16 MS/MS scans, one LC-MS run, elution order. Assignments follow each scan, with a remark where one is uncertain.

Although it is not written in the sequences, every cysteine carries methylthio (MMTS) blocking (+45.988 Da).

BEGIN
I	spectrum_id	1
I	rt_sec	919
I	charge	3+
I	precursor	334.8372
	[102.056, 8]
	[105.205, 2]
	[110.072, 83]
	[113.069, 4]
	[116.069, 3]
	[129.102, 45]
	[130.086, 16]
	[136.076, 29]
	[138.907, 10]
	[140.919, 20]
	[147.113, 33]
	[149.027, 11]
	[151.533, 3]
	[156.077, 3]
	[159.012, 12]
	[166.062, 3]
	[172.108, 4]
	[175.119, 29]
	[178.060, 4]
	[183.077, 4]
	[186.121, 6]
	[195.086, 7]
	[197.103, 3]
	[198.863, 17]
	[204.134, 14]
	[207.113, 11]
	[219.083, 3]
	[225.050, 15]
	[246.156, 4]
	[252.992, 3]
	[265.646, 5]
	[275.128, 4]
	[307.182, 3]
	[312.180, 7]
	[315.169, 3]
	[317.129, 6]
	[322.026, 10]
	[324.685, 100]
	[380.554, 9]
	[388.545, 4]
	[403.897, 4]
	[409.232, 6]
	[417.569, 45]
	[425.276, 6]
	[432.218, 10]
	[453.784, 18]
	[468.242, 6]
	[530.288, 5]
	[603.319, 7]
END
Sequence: none found

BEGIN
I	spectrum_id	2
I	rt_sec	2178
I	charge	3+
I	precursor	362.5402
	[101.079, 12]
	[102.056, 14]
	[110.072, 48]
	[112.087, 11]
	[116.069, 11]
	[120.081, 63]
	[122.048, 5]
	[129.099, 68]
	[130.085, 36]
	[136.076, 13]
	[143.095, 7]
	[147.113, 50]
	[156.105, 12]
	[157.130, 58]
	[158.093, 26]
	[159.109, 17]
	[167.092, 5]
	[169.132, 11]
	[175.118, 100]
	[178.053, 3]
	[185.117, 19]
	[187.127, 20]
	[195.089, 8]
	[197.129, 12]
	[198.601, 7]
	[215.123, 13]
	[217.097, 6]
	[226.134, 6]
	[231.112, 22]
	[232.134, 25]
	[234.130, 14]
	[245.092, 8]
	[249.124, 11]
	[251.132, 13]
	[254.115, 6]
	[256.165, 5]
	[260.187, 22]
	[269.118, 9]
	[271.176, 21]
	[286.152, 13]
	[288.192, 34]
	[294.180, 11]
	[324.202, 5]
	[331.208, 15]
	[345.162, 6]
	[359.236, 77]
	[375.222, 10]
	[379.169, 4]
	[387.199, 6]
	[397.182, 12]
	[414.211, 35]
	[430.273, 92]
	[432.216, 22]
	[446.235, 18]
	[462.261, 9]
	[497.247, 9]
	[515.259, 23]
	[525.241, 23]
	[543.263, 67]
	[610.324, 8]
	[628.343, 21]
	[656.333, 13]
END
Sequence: EREQLAALR
Chance of being right: 0.65
Interpreted peaks:
175.118	y1
430.273	y4
359.236	y3
158.093	y1-NH3
525.241	b4-H2O
271.176	y2-NH3
102.056	a1
656.333	b5
286.152	b2
397.182	b3-H2O
112.087	immonium R-NH3
269.118	b2-NH3
387.199	a3
256.165	int. LAA

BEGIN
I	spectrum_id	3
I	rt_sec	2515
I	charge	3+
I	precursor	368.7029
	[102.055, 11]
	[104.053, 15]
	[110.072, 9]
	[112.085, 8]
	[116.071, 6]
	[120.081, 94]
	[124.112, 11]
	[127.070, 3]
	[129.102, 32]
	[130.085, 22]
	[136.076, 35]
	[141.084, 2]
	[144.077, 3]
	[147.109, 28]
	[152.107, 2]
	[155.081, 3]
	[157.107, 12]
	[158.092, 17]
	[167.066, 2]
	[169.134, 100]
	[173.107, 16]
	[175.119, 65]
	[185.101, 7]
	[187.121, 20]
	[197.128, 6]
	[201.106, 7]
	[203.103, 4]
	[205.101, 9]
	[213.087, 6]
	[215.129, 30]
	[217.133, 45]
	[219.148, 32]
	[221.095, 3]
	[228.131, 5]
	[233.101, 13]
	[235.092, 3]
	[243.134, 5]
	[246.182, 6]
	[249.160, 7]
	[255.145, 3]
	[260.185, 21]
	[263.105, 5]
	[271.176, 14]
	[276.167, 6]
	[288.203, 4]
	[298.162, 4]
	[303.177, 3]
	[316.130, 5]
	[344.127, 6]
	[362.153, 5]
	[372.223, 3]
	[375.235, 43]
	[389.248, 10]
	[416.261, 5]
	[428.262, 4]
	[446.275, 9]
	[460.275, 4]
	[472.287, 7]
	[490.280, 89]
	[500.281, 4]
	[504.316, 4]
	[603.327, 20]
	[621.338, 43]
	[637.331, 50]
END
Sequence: unidentified

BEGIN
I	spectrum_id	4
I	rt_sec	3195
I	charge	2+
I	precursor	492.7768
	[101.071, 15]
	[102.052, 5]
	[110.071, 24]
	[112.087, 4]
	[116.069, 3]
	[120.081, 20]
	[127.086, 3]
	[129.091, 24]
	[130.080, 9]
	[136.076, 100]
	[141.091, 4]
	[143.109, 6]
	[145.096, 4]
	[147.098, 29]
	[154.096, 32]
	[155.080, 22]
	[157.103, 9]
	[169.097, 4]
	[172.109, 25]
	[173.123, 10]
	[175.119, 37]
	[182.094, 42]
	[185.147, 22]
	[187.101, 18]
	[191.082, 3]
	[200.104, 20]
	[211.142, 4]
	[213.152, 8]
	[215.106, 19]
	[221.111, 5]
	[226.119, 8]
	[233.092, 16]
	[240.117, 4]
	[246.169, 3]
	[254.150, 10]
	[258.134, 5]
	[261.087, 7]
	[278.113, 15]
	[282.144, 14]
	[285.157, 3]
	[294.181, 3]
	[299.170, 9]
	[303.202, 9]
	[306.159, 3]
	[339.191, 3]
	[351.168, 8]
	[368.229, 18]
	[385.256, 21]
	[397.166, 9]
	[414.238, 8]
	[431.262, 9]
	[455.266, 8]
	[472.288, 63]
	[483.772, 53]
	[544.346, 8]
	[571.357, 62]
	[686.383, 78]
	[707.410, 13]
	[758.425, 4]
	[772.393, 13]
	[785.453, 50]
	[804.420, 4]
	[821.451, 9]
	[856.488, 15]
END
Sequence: no confident match
Some peaks fit a peptide that may have been co-isolated: YNYIQGVK, charge 2, m/z 492.76; its peaks: b2 278.113, y3 303.202, y4 431.262, y5 544.346, y6 707.410, y7 821.451

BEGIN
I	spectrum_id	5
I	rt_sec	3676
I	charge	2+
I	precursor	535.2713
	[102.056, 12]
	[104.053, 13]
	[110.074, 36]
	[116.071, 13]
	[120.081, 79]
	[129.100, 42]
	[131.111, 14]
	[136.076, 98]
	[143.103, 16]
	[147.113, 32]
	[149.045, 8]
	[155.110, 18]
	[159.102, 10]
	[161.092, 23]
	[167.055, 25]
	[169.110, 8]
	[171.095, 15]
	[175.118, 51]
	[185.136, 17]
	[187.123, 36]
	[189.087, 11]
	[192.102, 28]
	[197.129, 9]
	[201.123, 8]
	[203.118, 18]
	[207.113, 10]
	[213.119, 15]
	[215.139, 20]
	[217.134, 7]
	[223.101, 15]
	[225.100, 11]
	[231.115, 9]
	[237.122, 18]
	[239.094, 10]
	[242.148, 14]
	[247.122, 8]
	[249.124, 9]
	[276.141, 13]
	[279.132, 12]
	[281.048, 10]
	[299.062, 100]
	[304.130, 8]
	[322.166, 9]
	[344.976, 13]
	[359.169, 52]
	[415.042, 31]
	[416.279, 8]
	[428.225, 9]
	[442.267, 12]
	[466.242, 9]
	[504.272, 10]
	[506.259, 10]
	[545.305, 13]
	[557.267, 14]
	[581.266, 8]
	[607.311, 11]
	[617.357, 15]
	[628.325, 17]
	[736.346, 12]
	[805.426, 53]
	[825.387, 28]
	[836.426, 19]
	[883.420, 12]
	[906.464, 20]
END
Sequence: YTGMLETVR
Chance of being right: 0.85
Formula: C46H76N12O15S
Cleavages seen: 5 of 8
Interpreted peaks:
136.076	immonium Y
805.426	y7
175.118	y1
906.464	y8
237.122	a2
617.357	y5
104.053	immonium M
102.056	immonium E
504.272	y4
304.130	b3-H2O

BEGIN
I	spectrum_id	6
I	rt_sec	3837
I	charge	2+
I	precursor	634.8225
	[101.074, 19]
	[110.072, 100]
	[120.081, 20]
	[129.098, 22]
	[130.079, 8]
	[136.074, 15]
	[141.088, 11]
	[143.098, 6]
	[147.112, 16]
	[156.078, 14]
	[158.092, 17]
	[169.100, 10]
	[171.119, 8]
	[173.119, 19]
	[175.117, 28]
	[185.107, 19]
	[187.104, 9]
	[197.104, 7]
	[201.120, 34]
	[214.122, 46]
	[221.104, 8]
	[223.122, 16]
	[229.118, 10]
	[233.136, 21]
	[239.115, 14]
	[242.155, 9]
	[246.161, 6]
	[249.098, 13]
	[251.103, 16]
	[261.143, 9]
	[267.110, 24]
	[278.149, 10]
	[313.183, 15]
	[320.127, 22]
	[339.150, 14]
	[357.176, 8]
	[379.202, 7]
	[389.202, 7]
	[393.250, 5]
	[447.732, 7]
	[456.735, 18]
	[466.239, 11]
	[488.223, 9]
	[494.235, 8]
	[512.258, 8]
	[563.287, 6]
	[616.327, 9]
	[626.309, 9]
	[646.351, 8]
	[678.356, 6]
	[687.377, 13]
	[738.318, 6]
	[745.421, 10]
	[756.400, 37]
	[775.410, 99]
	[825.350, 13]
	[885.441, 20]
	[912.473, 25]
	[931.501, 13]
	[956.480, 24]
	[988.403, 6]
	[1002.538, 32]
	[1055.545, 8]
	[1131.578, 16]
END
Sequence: HEAWVLETAGR
Chance of being right: 0.95
Formula: C56H85N17O17
Cleavages seen: 6 of 10
Interpreted peaks:
110.072	immonium H
1002.538	y9
175.117	y1
267.110	b2
158.092	y1-NH3
1131.578	y10
239.115	a2
931.501	y8
249.098	b2-H2O
745.421	y7
626.309	prec-NH3 2+
646.351	y6

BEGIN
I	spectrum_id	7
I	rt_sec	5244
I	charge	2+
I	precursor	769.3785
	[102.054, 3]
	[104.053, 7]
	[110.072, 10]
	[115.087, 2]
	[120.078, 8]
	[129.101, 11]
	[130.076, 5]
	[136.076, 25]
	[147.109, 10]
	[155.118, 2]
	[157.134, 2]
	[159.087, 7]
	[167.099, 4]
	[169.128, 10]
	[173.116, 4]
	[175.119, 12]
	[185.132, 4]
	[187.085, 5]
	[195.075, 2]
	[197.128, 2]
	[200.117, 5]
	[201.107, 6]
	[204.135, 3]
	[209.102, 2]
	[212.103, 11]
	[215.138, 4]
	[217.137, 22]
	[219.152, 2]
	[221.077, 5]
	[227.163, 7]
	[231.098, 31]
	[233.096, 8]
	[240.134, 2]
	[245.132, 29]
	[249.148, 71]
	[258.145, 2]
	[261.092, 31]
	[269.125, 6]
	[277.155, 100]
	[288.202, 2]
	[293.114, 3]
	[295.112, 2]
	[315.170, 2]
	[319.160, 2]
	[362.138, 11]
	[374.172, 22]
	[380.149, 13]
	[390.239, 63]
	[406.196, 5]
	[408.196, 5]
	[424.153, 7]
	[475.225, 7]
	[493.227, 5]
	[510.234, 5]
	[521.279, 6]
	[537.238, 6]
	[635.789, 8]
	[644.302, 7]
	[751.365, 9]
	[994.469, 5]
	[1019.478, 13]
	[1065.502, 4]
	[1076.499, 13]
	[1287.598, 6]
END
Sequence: unidentified

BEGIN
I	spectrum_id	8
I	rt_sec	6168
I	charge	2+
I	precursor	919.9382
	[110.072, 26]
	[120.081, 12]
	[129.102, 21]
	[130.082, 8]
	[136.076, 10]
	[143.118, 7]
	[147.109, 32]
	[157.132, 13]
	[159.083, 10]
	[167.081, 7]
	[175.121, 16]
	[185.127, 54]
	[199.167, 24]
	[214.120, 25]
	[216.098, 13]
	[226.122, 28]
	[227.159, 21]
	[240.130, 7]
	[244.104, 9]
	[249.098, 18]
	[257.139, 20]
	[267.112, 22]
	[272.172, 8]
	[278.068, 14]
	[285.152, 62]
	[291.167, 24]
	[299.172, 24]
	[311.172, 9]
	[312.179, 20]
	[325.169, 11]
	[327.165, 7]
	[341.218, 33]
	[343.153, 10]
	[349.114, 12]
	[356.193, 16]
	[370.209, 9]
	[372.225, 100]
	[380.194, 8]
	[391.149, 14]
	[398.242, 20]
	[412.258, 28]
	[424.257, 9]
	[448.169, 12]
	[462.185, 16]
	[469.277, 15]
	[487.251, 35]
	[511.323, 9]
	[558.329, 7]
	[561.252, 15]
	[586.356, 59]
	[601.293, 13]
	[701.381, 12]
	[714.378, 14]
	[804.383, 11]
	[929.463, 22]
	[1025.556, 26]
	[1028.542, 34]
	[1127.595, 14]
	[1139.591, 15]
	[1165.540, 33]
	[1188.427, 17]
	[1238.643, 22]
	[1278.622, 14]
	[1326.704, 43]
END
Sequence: IAVCGAISQYNDSVPQK
Chance of being right: 0.75
Interpreted peaks:
372.225	y3
185.127	b2
1165.540	y10
129.102	y1-H2O
561.252	b6
1278.622	y11
157.132	a2
136.076	immonium Y
558.329	y5

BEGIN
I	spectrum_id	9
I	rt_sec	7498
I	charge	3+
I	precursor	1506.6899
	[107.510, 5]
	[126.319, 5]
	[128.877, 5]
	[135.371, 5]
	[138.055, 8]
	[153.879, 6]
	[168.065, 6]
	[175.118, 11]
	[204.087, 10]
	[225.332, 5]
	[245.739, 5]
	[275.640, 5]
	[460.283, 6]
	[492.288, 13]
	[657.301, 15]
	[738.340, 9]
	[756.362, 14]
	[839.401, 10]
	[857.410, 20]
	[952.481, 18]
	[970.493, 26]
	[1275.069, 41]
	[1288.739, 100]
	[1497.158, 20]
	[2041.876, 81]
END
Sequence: none found

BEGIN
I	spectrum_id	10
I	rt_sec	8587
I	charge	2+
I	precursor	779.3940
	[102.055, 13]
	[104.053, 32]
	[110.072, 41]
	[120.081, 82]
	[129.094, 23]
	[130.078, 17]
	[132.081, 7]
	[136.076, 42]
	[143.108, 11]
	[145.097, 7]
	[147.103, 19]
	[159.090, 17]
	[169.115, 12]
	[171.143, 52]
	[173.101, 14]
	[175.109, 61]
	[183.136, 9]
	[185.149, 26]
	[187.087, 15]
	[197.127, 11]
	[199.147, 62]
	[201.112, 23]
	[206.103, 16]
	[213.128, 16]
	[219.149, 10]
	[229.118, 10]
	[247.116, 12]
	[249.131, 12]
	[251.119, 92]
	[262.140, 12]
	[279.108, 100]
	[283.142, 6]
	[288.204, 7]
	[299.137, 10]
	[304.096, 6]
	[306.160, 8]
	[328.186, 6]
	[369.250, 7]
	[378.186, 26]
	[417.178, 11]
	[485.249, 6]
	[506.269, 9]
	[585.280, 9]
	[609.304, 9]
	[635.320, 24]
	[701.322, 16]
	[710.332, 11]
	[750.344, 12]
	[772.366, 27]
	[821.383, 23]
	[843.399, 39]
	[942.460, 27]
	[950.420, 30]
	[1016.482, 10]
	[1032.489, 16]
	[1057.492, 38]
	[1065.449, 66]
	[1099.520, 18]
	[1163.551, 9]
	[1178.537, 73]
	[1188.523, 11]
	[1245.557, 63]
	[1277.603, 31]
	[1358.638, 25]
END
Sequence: no peptide assigned
Some peaks fit a peptide that may have been co-isolated: MFVLDEADEMLSR, charge 2, m/z 778.36; its peaks: b3 378.186, y5 635.320, y6 750.344, y7 821.383, y8 950.420, y9 1065.449, y10 1178.537, y11 1277.603

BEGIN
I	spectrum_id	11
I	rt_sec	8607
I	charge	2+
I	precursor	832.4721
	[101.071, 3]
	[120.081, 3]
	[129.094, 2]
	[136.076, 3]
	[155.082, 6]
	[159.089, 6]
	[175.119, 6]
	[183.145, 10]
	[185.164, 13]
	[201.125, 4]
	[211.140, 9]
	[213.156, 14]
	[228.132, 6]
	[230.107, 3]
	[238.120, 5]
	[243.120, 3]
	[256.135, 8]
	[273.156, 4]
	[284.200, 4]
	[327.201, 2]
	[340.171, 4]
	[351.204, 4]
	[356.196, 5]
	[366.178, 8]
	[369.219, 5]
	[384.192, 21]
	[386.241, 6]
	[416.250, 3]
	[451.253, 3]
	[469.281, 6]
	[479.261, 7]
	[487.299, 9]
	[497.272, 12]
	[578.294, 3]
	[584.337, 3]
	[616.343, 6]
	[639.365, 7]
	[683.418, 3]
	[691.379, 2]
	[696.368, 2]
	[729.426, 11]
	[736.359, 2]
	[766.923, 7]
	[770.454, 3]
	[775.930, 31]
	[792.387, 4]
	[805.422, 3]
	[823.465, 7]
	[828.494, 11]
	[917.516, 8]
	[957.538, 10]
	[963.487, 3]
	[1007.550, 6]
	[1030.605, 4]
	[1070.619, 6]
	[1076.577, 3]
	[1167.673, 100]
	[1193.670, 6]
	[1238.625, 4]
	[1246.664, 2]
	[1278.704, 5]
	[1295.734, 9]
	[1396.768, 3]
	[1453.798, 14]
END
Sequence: no confident match

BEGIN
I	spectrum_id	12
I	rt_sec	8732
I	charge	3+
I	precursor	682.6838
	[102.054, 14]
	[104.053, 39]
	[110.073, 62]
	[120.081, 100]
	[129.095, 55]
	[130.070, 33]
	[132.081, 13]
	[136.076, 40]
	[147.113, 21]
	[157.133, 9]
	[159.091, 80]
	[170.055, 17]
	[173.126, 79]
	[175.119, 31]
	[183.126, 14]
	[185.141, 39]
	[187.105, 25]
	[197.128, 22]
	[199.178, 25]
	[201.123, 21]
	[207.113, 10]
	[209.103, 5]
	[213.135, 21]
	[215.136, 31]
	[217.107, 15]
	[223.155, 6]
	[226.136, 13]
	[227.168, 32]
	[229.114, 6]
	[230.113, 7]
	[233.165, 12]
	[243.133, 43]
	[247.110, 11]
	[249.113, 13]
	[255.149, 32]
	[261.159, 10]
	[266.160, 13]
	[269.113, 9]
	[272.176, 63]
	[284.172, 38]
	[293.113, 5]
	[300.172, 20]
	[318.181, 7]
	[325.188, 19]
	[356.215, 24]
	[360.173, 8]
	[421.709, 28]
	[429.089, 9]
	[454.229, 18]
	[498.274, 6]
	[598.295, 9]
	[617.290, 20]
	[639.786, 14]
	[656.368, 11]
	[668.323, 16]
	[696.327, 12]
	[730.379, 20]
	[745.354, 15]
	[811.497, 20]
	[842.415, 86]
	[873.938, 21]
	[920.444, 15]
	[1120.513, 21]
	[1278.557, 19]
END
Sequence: WLIEIIKDDYNEMVHK
Chance of being right: 0.75
Interpreted peaks:
159.091	immonium W
272.176	a2
110.073	immonium H
136.076	immonium Y
104.053	immonium M
284.172	y2
356.215	int. LIE
147.113	y1
873.938	y14 2+
300.172	b2
1278.557	y10
920.444	y7
639.786	y10 2+
102.054	immonium E
266.160	y2-H2O
696.327	y11 2+

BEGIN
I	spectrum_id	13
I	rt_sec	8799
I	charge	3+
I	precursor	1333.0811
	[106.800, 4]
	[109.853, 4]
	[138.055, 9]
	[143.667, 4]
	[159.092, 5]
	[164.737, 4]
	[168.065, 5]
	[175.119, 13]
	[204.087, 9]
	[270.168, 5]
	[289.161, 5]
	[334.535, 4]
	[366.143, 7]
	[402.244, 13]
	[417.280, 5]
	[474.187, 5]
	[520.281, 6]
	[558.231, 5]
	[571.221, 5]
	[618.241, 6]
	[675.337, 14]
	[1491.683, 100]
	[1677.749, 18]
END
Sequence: none found

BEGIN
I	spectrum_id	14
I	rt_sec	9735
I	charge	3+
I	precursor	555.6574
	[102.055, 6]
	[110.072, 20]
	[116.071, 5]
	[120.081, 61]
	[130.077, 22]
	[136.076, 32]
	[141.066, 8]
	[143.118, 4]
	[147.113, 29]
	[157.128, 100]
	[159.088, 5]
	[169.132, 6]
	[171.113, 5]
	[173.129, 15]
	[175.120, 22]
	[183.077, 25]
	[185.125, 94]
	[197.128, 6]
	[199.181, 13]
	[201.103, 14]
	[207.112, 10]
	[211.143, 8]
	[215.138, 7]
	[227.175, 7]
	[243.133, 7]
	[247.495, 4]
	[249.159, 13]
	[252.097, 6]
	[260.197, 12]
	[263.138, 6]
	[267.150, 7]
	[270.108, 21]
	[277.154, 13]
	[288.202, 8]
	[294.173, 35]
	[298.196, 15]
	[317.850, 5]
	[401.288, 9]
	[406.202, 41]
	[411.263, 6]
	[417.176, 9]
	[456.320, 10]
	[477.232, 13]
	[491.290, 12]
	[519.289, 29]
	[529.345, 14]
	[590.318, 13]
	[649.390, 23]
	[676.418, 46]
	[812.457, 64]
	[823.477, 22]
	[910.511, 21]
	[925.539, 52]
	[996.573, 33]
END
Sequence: no peptide assigned
Some peaks fit a peptide that may have been co-isolated: IAIYELLFK, charge 2, m/z 555.33; its peaks: y1 147.113, b5 590.318, y5 649.390, y6 812.457, y7 925.539, y8 996.573

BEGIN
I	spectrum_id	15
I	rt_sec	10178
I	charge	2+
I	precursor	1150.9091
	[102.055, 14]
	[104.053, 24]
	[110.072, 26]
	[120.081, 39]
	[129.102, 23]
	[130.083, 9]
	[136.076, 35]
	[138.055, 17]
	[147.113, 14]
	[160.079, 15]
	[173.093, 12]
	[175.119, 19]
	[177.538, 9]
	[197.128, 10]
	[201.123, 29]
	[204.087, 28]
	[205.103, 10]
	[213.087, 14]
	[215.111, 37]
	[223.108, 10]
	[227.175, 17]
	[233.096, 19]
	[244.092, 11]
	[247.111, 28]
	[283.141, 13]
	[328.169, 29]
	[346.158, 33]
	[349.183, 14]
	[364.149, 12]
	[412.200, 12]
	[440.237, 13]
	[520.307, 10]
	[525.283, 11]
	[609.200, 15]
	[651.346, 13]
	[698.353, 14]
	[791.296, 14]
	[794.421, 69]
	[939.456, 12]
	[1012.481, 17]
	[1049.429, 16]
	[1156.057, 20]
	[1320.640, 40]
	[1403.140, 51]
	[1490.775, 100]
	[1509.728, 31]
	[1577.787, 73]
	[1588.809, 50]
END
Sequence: no peptide assigned

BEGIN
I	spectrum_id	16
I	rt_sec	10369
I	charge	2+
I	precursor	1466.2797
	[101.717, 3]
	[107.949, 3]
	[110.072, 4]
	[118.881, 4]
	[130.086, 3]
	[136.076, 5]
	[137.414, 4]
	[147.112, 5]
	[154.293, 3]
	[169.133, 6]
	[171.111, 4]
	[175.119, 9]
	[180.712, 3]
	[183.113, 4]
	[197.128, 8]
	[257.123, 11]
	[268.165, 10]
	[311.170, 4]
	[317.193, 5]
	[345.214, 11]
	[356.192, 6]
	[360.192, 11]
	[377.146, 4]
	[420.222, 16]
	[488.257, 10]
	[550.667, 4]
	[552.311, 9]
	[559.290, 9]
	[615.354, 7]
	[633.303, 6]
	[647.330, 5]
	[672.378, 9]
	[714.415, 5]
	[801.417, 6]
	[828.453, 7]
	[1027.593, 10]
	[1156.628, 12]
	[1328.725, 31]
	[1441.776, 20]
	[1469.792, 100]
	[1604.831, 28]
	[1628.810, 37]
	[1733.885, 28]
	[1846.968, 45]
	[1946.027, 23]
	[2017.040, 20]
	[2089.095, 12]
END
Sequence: no confident match

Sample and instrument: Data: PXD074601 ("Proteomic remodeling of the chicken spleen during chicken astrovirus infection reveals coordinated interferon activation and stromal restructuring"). Material from Gallus gallus was analysed. The sample: strain: specific-pathogen-free White Leghorn; material: spleen; time: 4 days post-infection. The protease used was trypsin. MS/MS acquired on Q Exactive.